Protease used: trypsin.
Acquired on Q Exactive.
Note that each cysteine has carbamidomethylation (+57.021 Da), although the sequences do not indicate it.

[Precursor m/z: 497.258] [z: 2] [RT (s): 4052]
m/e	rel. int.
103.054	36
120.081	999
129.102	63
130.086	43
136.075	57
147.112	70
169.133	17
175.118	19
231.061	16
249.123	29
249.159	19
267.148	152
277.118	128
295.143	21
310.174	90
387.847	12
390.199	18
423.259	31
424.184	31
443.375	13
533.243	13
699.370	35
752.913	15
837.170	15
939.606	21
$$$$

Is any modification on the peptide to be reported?
No modification to report.

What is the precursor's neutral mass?
(m/z − 1.00728) × 2 = 992.501 Da.

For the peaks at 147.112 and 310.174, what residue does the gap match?
The gap comes to 163.062. The residue that fits is tyrosine (Y), residue mass 163.063.

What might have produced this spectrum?
FFFELYK (probable)

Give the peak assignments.
147.112 = y1, 310.174 = y2, 423.259 = y3, 699.370 = y5, 295.143 = b2, 129.102 = y1-H2O, 130.086 = y1-NH3, 267.148 = a2, 249.123 = internal FE-CO, 277.118 = internal FE, 390.199 = internal FEL, 424.184 = internal FFE, 120.081 = immonium F, 136.075 = immonium Y

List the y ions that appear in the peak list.
y1, y2, y3 and y5.

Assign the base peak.
Peak m/z 120.081 -> immonium F: the immonium ion of phenylalanine.

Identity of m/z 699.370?
The annotation at m/z 699.370 is y5, which stands for the last 5 residues (FELYK), charge 1+.

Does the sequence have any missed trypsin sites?
None were missed.